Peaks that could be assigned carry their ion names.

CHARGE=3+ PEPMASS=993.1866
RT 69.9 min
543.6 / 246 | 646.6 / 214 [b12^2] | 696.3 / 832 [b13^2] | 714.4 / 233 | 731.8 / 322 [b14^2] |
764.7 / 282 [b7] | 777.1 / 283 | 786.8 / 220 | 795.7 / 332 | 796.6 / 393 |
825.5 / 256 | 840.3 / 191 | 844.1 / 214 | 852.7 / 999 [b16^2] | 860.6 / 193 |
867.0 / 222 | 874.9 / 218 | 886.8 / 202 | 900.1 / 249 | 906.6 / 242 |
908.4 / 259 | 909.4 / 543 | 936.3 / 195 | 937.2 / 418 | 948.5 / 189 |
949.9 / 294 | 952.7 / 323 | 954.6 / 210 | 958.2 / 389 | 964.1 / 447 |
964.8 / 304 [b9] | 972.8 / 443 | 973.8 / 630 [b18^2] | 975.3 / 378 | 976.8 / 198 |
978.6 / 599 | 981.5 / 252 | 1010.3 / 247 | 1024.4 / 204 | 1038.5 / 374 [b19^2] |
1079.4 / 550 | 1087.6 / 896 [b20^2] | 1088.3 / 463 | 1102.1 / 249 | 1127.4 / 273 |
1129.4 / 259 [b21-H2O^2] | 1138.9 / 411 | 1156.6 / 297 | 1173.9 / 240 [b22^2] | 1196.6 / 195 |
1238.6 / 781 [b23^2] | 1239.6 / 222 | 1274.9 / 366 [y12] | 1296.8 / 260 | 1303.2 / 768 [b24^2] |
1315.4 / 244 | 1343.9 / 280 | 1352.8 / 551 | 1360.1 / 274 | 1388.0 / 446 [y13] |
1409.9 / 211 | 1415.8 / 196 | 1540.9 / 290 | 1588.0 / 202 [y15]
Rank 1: RVPTPNVSLVDLVAELNQEVTAEEVNAA
ID confidence: 0.99
Not ruled out: none
Modifications: none
Formula: C128H213N35O46
Organism: Bacillus subtilis
Measured neutral mass: 2976.538 Da
Specificity: one end was not made by the enzyme
Residues whose order the peaks leave open: R1-V7, S8-L9, V10-L12, N17-Q18, T21-A22, V25-A28

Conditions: Biological source: Bacillus subtilis subsp. subtilis str. 168. Conditions of this sample: strain: 168 trp+; material: cells (intracellular proteins); extract: Lys-C digest; method: LTQ Orbitrap Elite, CID. Precursors were fragmented using CID. Fragment masses are of low resolution, good to about 0.5 m/z.